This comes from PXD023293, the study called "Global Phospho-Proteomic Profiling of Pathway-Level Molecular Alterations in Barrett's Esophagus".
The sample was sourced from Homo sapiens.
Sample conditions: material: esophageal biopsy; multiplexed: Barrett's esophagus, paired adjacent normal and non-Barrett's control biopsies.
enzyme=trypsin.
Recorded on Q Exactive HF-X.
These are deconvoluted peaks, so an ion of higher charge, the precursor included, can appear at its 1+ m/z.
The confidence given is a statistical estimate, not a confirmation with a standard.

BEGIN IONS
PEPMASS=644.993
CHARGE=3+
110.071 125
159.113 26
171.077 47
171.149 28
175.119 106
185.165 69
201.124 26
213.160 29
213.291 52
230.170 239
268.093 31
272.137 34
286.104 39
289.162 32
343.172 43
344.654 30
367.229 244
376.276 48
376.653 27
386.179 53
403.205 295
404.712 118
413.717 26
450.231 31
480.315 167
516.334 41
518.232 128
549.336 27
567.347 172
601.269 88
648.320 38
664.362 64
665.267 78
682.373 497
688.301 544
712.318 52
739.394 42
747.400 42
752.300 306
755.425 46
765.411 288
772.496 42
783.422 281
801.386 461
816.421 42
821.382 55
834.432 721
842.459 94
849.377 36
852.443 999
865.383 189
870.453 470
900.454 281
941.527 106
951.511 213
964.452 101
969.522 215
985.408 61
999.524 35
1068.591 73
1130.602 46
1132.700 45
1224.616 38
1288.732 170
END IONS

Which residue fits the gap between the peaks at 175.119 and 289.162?
Measured gap 114.043 versus residue mass 114.043: a match to asparagine (N).

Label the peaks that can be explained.
175.119	y1
289.162	y2
403.205	y3
518.232	y4
665.267	y5
752.300	y6
376.653	y6²⁺
865.383	y7
964.452	y8
367.229	b1
480.315	b2
567.347	b3
682.373	b4
783.422	b5
870.453	b6
969.522	b7
1068.591	b8
272.137	y2-NH3
386.179	y3-NH3
601.269	y5-CH4SO
688.301	y6-CH4SO
344.654	y6-CH4SO²⁺
801.386	y7-CH4SO
900.454	y8-CH4SO
999.524	y9-CH4SO
549.336	b3-H2O
664.362	b4-H2O
765.411	b5-H2O
852.443	b6-H2O
951.511	b7-H2O
755.425	a5
842.459	a6
941.527	a7
185.165	int(VL-CO)
201.124	int(IS)
213.160	int(VL)
110.071	imm. H
230.170	intact tag

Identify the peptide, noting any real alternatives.
(tmt)-HISDTSVVLSM(ox)DNNR - very strong